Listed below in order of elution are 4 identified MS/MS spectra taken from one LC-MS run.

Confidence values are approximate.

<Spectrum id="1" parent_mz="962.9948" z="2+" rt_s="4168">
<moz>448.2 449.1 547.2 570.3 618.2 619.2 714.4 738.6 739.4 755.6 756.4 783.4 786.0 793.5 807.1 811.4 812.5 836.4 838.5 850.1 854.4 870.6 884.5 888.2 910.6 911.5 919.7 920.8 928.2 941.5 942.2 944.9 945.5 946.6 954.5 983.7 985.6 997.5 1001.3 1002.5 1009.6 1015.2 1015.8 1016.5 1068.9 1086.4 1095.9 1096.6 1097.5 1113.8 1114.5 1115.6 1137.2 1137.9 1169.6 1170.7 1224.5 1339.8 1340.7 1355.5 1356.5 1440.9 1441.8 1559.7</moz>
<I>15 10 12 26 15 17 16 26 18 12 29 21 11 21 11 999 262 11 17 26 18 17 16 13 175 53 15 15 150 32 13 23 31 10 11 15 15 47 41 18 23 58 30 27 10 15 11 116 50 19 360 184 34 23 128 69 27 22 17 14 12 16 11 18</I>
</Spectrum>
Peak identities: 570.3 -> y5; 714.4 -> y7; 811.4 -> y8; 910.6 -> y9; 1009.6 -> y10; 1169.6 -> y11; 1339.8 -> y13; 850.1 -> y16++; 756.4 -> b7; 1114.5 -> b10; 793.5 -> y8-H2O; 997.5 -> b9-H2O; 1096.6 -> b10-H2O; 812.5 -> y8 isotope; 911.5 -> y9 isotope; 1097.5 -> b10-H2O isotope; 1115.6 -> b10 isotope; 1170.7 -> y11 isotope; 1340.7 -> y13 isotope
Sequences that fit:
  LLEETGIC[Carbamidomethyl]VVPGSGFGQR[Label:13C(6)] (confidence 0.99)

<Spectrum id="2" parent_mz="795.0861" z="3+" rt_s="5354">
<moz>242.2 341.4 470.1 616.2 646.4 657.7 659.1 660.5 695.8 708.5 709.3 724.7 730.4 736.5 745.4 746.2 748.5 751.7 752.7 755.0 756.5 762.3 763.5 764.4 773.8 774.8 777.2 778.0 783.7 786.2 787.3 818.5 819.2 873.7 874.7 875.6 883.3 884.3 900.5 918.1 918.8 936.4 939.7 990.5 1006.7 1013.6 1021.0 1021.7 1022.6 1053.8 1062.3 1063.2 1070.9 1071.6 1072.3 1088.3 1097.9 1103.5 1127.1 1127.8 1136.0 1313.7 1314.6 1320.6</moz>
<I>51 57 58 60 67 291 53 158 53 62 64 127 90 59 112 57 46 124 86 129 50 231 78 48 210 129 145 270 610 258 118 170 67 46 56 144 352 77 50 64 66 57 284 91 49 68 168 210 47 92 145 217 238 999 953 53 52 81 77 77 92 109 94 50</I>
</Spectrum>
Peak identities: 341.4 -> y3; 470.1 -> y4; 762.3 -> y6; 875.6 -> y7; 990.5 -> y8; 1103.5 -> y9; 1313.7 -> y11; 657.7 -> y11++; 724.7 -> y12++; 883.3 -> y15++; 939.7 -> y16++; 1021.0 -> y17++; 1071.6 -> y18++; 1136.0 -> y19++; 242.2 -> b2; 748.5 -> b6; 936.4 -> b8; 1070.9 -> b9; 755.0 -> b13++; 745.4 -> y6-NH3; 730.4 -> b6-H2O; 1053.8 -> b9-NH3; 818.5 -> y14++ or b7-NH3; 746.2 -> y6-NH3 isotope; 1314.6 -> y11 isotope
Sequences that fit:
  IQTYLESTK[Label:13C(6)]PIIDLYEEMGK[Label:13C(6)] (confidence 0.99)

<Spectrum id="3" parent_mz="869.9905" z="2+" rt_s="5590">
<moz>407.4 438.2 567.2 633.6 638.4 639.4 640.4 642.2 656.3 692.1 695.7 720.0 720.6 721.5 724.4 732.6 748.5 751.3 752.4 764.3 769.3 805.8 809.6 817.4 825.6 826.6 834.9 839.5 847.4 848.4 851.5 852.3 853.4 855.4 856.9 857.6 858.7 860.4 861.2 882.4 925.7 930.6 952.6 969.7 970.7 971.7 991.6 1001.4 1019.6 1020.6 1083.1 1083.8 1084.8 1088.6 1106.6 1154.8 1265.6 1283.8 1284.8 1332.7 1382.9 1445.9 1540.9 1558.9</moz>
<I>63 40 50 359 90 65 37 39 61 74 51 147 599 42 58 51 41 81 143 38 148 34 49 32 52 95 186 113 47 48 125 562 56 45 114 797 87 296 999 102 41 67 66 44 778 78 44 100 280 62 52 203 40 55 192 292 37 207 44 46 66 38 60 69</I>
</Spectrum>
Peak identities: 407.4 -> y3; 633.6 -> y5; 720.6 -> y6; 857.6 -> y7; 970.7 -> y8; 1083.8 -> y9; 1154.8 -> y10; 1283.8 -> y11; 1382.9 -> y12; 692.1 -> y12++; 748.5 -> y13++; 805.8 -> y14++; 656.3 -> b6; 769.3 -> b7; 882.4 -> b8; 1019.6 -> b9; 1106.6 -> b10; 1332.7 -> b12; 1445.9 -> b13; 1558.9 -> b14; 839.5 -> y7-H2O; 952.6 -> y8-H2O; 438.2 -> b4-H2O; 638.4 -> b6-H2O; 751.3 -> b7-H2O; 752.4 -> b7-NH3; 1088.6 -> b10-H2O; 1540.9 -> b14-H2O; 991.6 -> a9; 861.2 -> precursor-H2O++; 721.5 -> y6 isotope; 858.7 -> y7 isotope; 971.7 -> y8 isotope; 1020.6 -> b9 isotope; 1084.8 -> y9 isotope; 1284.8 -> y11 isotope
Sequences that fit:
  ENIVEAIIHSPELIR[Label:13C(6)] (confidence 0.99)

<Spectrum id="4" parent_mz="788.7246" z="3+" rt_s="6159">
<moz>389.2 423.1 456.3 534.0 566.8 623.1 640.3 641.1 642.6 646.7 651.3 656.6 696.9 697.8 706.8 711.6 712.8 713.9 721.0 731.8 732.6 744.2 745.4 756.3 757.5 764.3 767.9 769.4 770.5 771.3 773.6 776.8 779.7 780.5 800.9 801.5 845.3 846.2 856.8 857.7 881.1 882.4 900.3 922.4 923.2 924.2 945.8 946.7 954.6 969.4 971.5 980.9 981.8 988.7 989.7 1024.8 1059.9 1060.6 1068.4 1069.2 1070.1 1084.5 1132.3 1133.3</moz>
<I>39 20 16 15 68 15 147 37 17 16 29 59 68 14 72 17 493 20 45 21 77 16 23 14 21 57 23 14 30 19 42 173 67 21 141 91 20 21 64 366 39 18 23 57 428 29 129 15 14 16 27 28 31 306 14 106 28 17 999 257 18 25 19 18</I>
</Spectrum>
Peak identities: 757.5 -> y6; 656.6 -> y12++; 721.0 -> y13++; 800.9 -> y14++; 857.7 -> y15++; 923.2 -> y16++; 988.7 -> y17++; 1068.4 -> y18++; 712.8 -> y18+++; 389.2 -> b3; 651.3 -> b5; 764.3 -> b6
Sequences that fit:
  VEC[Carbamidomethyl]MMLC[Carbamidomethyl]EGTAIVLDMVR[Label:13C(6)]PK[Label:13C(6)] (confidence 0.99)

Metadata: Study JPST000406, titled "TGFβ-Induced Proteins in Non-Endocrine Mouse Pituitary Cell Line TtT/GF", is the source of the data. The sample was prepared from Mus musculus. Digestion enzyme: trypsin. What were the spectra measured on? LTQ Orbitrap. Fragment masses are of low resolution, good to about 0.5 m/z.